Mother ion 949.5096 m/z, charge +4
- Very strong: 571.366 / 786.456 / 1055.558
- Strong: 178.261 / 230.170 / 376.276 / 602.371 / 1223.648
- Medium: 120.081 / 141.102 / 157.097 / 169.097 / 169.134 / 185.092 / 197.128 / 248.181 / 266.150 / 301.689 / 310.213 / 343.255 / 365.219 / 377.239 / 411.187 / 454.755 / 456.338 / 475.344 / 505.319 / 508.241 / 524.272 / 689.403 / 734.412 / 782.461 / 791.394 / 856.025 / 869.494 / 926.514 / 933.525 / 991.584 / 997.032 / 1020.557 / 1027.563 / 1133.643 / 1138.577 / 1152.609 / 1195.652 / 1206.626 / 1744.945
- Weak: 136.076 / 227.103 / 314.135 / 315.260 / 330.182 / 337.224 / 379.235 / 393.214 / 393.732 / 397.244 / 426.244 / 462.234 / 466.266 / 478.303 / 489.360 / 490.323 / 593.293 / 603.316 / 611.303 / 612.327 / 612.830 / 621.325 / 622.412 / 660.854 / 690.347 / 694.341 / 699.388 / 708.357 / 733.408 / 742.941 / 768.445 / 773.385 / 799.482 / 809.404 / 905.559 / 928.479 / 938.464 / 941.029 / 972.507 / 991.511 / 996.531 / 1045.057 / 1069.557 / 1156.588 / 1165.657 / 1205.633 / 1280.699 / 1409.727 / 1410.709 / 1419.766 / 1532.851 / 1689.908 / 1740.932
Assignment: [TMT6plex]-ILDPNSGEPAPVLSSPPPTDLSTFLSFPSPEK[TMT6plex], 0.99
Elemental formula: C168[13C]8H274N36[15N]2O54 | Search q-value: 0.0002 | Observed mass: 3794.009 Da
Matched peaks:
120.081: immonium F
141.102: int. PA-CO
157.097: int. SP-CO
169.097: int. PA
169.134: int. PV-CO
185.092: int. SP
197.128: int. PV
227.103: int. EP
230.170: tag ion
266.150: int. PAP
301.689: y3++
310.213: int. PVL
314.135: int. PTD
315.260: a1
343.255: b1
365.219: int. PAPV
376.276: y1
393.214: int. PPPT
393.732: y5++
397.244: int. PVLS
411.187: int. PPTD
456.338: b2
478.303: int. PAPVL
505.319: y2
508.241: int. PPPTD
524.272: int. PPTDL
571.366: b3
602.371: y3
611.303: int. PPTDLS
621.325: int. PPPTDL
689.403: y4
768.445: y5-H2O
782.461: b5
786.456: y5
869.494: b6
926.514: b7
933.525: y6
996.531: y16++
997.032: y16++ iso1
1020.557: y7
1027.563: a8
1045.057: y17++
1055.558: b8
1133.643: y8
1152.609: b9
1195.652: a10
1205.633: b10-H2O
1206.626: b10-NH3
1223.648: b10
1280.699: y9
1419.766: b12
1532.851: b13

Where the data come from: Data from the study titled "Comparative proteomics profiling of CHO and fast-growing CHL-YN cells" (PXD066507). The sample material stems from Cricetulus griseus. Recorded for this sample: tmt channels: CHO-K1-IgG cells, CHL-YN-IgG cells, lung tissue (triplicates); fraction: 12. Protein digestion was performed with trypsin. Fragmentation: HCD; instrument: Orbitrap Fusion Lumos.